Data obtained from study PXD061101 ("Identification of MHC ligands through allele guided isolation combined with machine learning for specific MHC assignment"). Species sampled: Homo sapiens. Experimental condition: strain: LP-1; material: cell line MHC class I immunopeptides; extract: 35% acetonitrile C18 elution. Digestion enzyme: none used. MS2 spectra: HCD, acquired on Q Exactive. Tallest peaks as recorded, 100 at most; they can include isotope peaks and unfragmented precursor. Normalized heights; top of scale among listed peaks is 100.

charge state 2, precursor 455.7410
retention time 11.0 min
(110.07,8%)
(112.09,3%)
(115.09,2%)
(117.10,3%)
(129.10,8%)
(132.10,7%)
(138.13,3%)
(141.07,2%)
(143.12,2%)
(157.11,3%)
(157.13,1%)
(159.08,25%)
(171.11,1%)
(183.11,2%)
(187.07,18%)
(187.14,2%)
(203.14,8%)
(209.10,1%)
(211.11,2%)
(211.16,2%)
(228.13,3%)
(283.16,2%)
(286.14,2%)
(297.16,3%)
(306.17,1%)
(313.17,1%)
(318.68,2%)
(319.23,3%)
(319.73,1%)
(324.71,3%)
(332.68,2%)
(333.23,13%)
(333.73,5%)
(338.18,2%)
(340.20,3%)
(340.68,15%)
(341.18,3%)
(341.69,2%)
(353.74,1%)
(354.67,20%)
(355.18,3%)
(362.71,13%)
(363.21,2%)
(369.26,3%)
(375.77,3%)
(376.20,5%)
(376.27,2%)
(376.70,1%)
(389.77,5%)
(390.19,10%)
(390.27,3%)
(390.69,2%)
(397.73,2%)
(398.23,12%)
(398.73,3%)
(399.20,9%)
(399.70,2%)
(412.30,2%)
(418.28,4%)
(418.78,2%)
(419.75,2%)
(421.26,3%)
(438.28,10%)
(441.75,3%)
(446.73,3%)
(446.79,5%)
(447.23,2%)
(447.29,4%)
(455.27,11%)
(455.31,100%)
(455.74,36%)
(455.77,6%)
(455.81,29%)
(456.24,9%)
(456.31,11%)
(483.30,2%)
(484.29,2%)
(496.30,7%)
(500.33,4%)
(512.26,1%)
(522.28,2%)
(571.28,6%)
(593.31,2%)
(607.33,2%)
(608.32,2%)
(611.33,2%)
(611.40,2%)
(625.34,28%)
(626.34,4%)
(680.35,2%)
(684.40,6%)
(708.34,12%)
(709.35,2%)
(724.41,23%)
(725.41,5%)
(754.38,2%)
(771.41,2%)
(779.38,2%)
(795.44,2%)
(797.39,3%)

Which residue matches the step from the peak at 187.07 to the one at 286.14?
Gap 99.07: valine (V), residue mass 99.07.

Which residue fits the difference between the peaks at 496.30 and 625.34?
Observed difference: 129.04. Matching residue: glutamate (E). Residue mass: 129.04.

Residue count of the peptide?
Residues: 8.

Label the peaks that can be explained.
110.07 -> H immonium | 112.09 -> R-NH3 immonium | 132.10 -> y(1)+ | 143.12 -> internal-AV-CO | 159.08 -> a(2)+ | 171.11 -> internal-AV | 187.07 -> b(2)+ | 203.14 -> y(2)+ | 209.10 -> internal-HA | 286.14 -> b(3)+ | 313.17 -> y(5)++ | 340.20 -> y(3)+ | 354.67 -> b(6)++ | 355.18 -> b(6)++ M+1 | 362.71 -> y(6)++ | 363.21 -> y(6)++ M+1 | 390.19 -> b(7)++ | 390.69 -> b(7)++ M+1 | 398.23 -> y(7)++ | 398.73 -> y(7)++ M+1 | 455.74 -> precursor++ | 456.24 -> precursor++ M+1 | 496.30 -> y(4)+ | 522.28 -> internal-VERH | 571.28 -> b(5)+ | 607.33 -> y(5)-H2O+ | 608.32 -> y(5)-NH3+ | 625.34 -> y(5)+ | 626.34 -> y(5)+ M+1 | 680.35 -> a(6)+ | 708.34 -> b(6)+ | 709.35 -> b(6)+ M+1 | 724.41 -> y(6)+ | 725.41 -> y(6)+ M+1 | 779.38 -> b(7)+ | 795.44 -> y(7)+

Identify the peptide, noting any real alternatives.
#1 DAVERHAL (confident, 99%)

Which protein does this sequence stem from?
Kelch-like protein 11 (KLHL11, Q9NVR0), residues 324 to 331.

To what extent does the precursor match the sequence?
Error +0.7 ppm vs. calculated m/z 455.7407.

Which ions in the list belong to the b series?
b2, b3, b5, b6 and b7.